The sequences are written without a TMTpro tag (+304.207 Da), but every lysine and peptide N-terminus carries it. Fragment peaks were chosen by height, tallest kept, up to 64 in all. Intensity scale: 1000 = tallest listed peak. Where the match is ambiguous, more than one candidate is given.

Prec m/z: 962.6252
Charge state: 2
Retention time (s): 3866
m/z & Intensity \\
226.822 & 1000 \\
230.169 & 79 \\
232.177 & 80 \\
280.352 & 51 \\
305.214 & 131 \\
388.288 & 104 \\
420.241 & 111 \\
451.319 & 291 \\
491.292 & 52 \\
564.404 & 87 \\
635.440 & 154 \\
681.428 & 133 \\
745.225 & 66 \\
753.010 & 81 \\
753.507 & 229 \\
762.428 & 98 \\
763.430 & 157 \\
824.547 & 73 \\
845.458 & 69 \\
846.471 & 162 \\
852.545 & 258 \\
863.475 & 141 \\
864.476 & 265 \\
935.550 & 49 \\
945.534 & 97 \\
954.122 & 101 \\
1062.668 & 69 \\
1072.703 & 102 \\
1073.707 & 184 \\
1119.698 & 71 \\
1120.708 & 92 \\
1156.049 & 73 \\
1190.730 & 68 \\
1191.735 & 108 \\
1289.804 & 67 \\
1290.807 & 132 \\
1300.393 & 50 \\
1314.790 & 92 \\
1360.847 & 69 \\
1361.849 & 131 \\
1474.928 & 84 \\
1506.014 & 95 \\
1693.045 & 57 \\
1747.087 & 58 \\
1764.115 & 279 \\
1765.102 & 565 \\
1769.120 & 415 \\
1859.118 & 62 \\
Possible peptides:
1. DKPLGAVALK 99%
Modifications: only the fixed ones
Chemical formula: C70[13C]21H157N15[15N]6O22
Cleavages seen: 8 of 9
Protein: Maltose/maltodextrin-binding periplasmic protein (malE, P0AEX9)
Location: 322-331
Protein's organism: Escherichia coli
Observed mass: 1923.236 Da
Fragment matches: 451.319 is y1, 852.545 is b2, 635.440 is y3, 305.214 is cleaved tag, 420.241 is b1, 1072.703 is y8, 1120.708 is b5 isotope, 564.404 is y2, 753.010 is y9++, 824.547 is a2, 1119.698 is b5, 1062.668 is b4, 1360.847 is b8, 1190.730 is b6, 1289.804 is b7

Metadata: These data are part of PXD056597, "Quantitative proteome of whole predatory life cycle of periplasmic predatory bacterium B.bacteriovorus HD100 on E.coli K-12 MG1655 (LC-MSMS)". The origin of the sample is Bdellovibrio bacteriovorus HD100. Sample details: strain: HD100 and K-12 MG1655; material: cell pellet; genotype: wild type; medium: Ca/HEPES buffer. The peptides result from digestion with trypsin. Measurements were performed with Orbitrap Fusion Lumos as the instrument.